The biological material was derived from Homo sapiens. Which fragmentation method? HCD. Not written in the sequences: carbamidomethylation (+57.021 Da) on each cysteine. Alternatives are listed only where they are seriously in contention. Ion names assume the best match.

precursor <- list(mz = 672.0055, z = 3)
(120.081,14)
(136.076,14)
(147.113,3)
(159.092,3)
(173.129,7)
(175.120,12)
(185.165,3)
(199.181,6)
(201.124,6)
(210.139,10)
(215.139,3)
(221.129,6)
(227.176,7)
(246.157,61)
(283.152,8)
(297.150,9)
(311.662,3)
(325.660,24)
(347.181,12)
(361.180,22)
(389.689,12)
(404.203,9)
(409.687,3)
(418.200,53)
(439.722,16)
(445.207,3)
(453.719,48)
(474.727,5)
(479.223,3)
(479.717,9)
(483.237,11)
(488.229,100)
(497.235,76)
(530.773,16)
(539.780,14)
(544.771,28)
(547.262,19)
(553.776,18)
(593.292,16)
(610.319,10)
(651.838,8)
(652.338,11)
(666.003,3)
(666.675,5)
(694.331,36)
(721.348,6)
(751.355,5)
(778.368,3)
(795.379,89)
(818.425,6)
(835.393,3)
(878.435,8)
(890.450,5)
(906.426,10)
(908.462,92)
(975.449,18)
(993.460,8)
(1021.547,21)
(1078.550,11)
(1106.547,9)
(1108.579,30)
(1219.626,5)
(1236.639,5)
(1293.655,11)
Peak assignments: y1 +R at 175.120; y2 +A at 246.157; y3 +D at 361.180; y4 +W at 547.262; y5 +F at 694.331; y6 +T at 795.379; y7 +L at 908.462; y8 +I at 1021.547; y9 +S at 1108.579; y11 +GA at 1236.639; y12 +G at 1293.655; b5 at 593.292; b5++ at 297.150; b6++ +G at 325.660; b7 +A at 721.348; b8 +G at 778.368; b8++ at 389.689; b9 +G at 835.393; b9++ at 418.200; b10 +A at 906.426; b10++ at 453.719; b11 +S at 993.460; b11++ at 497.235; b12 +I at 1106.547; b12++ at 553.776; b13 +L at 1219.626; b13++ at 610.319; y7-H2O at 890.450; b9-NH3++ at 409.687; b10-NH3++ at 445.207; b11-H2O at 975.449; b11-H2O++ at 488.229; b12-H2O++ at 544.771; b14-H2O++ at 651.838; a10 at 878.435; a12 at 1078.550; prec-H2O+++ at 666.003; int SI-CO at 173.129; int IL-CO at 199.181; int SI at 201.124; int LT at 215.139; int IL at 227.176; Imm-F at 120.081; Imm-W at 159.092; b14-H2O++ iso1 at 652.338
Leading candidate: NQRGHGAGGASILTFWDAR (99%)
PTMs: none
Calculated monoisotopic mass: 2012.9929 Da
Matched intensity: 86%
Observed mass: 2012.995 Da
Order not shown by the fragments: N1-H5